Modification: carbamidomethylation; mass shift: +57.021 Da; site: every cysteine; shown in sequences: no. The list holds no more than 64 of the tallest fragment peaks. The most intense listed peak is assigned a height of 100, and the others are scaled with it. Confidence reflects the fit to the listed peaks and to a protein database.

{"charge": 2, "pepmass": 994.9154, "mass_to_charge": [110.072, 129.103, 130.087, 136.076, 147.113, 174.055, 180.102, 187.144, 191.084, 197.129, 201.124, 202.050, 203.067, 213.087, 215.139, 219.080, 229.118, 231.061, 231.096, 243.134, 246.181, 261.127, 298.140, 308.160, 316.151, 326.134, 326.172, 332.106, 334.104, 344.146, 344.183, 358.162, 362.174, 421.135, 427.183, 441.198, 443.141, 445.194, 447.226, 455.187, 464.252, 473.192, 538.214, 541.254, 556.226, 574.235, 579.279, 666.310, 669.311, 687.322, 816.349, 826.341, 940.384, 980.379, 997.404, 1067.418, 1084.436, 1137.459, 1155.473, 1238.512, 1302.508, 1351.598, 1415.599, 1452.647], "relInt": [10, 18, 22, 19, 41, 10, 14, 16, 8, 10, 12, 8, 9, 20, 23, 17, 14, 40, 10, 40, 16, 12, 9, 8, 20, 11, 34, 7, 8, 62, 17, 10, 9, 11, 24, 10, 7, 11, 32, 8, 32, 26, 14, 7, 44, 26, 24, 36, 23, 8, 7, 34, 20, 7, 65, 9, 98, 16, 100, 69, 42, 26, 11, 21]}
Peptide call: DDLETLM[+15.9949]ASGNCSDW[+31.9898]VK (90%)
Chemical formula: C80H125N21O34S2; Calculated monoisotopic mass: 1987.8139 Da; Share of listed intensity explained: 89%; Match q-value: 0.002; Measured neutral mass: 1987.816 Da
What each peak is:
m/z 147.113: y1
m/z 246.181: y2
m/z 464.252: y3
m/z 579.279: y4
m/z 666.310: y5
m/z 826.341: y6
m/z 940.384: y7
m/z 997.404: y8
m/z 1084.436: y9
m/z 1155.473: y10
m/z 1302.508: y11
m/z 1415.599: y12
m/z 231.061: b2
m/z 344.146: b3
m/z 473.192: b4
m/z 574.235: b5
m/z 687.322: b6
m/z 129.103: y1-H2O
m/z 130.087: y1-NH3
m/z 447.226: y3-NH3
m/z 980.379: y8-NH3
m/z 1067.418: y9-NH3
m/z 1137.459: y10-H2O
m/z 1238.512: y11-CH4SO
m/z 1351.598: y12-CH4SO
m/z 1452.647: y13-CH4SO
m/z 326.134: b3-H2O
m/z 556.226: b5-H2O
m/z 669.311: b6-H2O
m/z 816.349: b7-H2O
m/z 203.067: a2
m/z 316.151: a3
m/z 445.194: a4
m/z 187.144: internal TL-CO
m/z 191.084: internal M[+15.9949]A-CO
m/z 197.129: internal TL-H2O
m/z 201.124: internal DL-CO
m/z 213.087: internal ET-H2O
m/z 215.139: internal TL
m/z 219.080: internal M[+15.9949]A
m/z 229.118: internal DL
m/z 231.096: internal ET
m/z 243.134: internal LE
m/z 261.127: internal LM[+15.9949]
m/z 326.172: internal LET-H2O
m/z 334.104: internal DW[+31.9898]
m/z 344.183: internal LET
m/z 358.162: internal DLE
m/z 362.174: internal TLM[+15.9949]
m/z 421.135: internal SDW[+31.9898]

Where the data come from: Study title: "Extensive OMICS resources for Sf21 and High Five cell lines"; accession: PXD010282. The study's record names Spodoptera frugiperda and Trichoplusia ni. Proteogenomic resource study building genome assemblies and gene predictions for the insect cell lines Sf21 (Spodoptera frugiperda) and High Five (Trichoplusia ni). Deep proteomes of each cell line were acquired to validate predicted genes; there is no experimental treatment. Conditions of this sample: strain: Sf21; material: cells; extract: tryptic peptides, high pH reversed-phase prefractionated; method: MaxQuant Andromeda peak list, HCD FTMS. The peptides result from digestion with trypsin. Where isotope peaks gave a fragment's charge, it was converted to its singly charged m/z.